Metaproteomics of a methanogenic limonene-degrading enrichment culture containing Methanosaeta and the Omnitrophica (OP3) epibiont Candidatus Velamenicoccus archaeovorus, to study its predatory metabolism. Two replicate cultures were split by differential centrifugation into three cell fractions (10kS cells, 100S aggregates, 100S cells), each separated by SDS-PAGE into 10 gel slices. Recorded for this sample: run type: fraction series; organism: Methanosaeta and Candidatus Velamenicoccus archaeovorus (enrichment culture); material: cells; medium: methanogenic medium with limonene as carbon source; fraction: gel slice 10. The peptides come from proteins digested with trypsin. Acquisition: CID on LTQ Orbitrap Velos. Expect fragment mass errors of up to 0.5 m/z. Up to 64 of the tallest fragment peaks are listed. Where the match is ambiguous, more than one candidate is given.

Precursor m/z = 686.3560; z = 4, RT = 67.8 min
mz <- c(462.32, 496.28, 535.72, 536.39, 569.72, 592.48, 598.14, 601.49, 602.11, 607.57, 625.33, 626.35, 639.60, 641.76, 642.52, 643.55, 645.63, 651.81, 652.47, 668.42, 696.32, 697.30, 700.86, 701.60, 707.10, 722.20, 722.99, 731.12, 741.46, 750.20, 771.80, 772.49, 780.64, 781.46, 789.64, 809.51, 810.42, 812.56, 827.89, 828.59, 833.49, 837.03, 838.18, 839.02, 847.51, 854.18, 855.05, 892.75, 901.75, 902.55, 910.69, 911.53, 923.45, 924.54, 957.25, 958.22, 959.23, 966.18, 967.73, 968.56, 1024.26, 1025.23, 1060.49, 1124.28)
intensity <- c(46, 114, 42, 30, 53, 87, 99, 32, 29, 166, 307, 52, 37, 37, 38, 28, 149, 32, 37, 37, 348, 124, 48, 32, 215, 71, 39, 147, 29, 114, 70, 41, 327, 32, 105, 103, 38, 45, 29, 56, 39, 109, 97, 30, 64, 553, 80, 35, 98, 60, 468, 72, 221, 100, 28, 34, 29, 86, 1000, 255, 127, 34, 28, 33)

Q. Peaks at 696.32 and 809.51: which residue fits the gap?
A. Gap 113.19: leucine or isoleucine (L/I), residue mass 113.08.

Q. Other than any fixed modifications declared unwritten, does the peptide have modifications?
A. Modifications to report: none.

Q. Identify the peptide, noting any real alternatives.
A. IMKPASIAEELVASHEINLAEYEGK
Confidence: 99%

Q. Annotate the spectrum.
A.
ion	m/z
y4	496.28
b11^2+	592.48
b17^3+	607.57
y5	625.33
y5 isotope	626.35
b18^3+	645.63
y6	696.32
y6 isotope	697.30
b20^3+	707.10
y13^2+	731.12
b7	741.46
y14^2+	780.64
b15^2+	789.64
y7	809.51
y7 isotope	810.42
b8	812.56
y15^2+	837.03
b16^2+	854.18
y16^2+ or b17-H2O^2+	901.75
b17^2+	910.69
y8	923.45
y17^2+	966.18
b18^2+	967.73
b19^2+	1024.26
b21^2+	1124.28